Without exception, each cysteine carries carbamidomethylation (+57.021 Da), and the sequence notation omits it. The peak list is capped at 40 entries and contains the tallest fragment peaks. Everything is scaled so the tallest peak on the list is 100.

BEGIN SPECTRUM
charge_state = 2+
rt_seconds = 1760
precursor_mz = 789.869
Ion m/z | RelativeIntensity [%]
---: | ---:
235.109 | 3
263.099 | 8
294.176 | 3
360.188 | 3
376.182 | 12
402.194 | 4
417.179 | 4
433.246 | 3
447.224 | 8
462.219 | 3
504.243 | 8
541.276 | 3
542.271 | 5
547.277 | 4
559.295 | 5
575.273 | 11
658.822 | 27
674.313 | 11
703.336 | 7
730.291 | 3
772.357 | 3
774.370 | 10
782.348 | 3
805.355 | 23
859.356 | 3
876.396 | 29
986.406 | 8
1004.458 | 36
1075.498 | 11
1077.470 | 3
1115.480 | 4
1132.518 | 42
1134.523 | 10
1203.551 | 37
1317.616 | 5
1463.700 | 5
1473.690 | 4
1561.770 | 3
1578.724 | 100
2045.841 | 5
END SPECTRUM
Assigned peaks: 294.176 = y2 | 559.295 = y4 | 674.313 = y5 | 805.355 = y6 | 876.396 = y7 | 1004.458 = y8 | 1075.498 = y9 | 1132.518 = y10 | 1203.551 = y11 | 658.822 = y12(2+) | 1463.700 = y13 | 263.099 = b2 | 376.182 = b3 | 447.224 = b4 | 504.243 = b5 | 575.273 = b6 | 703.336 = b7 | 774.370 = b8 | 542.271 = y4-NH3 | 859.356 = y7-NH3 | 1115.480 = y10-NH3 | 235.109 = a2 | 1578.724 = p
Top hit: DFLAGAQAMDQHFK (prob. 99%)
Mods: none; Explained intensity: 85%; Cleavages seen: 11 of 13; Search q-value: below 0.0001; Species: Periconia digitata; Order not shown by the fragments: Q11-H12, F13-K14

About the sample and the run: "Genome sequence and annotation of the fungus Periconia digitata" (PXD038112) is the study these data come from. This one is from Periconia digitata. Recorded for this sample: strain: Y3 (CNCM I-4278); material: mycelium. Proteins were digested with trypsin. Tandem mass spectra were obtained on timsTOF Pro.